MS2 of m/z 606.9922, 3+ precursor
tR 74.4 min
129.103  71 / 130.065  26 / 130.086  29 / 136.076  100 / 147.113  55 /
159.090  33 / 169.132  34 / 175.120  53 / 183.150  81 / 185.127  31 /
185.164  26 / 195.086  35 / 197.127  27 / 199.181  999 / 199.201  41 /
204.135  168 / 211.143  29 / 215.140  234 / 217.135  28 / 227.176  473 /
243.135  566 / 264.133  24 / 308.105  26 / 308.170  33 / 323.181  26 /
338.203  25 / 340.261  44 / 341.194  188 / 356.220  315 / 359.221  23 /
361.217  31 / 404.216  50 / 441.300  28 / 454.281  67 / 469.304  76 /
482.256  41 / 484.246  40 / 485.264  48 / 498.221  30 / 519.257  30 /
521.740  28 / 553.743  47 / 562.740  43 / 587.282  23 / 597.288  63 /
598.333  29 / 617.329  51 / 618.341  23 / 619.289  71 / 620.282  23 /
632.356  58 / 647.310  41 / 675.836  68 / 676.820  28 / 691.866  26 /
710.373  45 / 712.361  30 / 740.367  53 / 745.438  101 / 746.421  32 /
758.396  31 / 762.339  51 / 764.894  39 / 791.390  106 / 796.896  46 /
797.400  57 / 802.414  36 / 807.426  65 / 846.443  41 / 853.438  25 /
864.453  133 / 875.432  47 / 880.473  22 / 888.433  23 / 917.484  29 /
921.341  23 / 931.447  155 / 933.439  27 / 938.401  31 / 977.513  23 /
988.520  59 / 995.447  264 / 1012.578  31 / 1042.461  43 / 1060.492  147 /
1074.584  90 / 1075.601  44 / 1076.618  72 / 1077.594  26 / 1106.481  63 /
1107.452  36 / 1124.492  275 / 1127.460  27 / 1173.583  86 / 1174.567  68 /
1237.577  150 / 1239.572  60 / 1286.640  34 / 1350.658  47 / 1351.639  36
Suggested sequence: IILEIIEGM(ox)C(pam)YLHGK - 0.75
Measured neutral mass: 1817.955 Da
Peak annotations: 147.113 y1, 204.135 y2, 341.194 y3, 454.281 y4, 791.390 y6, 995.447 y8, 498.221 y8²⁺, 1124.492 y9, 1237.577 y10, 619.289 y10²⁺, 1350.658 y11, 675.836 y11²⁺, 796.896 y13²⁺, 853.438 y14²⁺, 227.176 b2, 340.261 b3, 469.304 b4, 129.103 y1-H2O, 130.086 y1-NH3, 323.181 y3-H2O, 931.447 y8-CH4SO, 1060.492 y9-CH4SO, 1106.481 y9-H2O, 1107.452 y9-NH3, 553.743 y9-H2O²⁺, 1173.583 y10-CH4SO, 764.894 y13-CH4SO²⁺, 199.181 a2, 195.086 HG internal, 215.140 LE-CO internal, 243.135 LE internal, 356.220 ILE internal, 485.264 EIIE internal, 136.076 Imm-Y, 797.400 y13²⁺ isotope

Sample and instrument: The origin of the sample is Homo sapiens. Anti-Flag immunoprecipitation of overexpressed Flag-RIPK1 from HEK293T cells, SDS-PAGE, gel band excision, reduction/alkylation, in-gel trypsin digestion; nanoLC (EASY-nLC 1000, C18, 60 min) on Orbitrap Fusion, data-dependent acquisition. Sample details: strain: HEK293T; material: cells; genotype: overexpression of Flag-tagged human RIPK1; treatment: anti-Flag pull-down of Flag-RIPK1; extract: anti-Flag immunoprecipitate, in-gel tryptic digest. The protein sample was treated with trypsin for digestion. Setup: Orbitrap Fusion, HCD.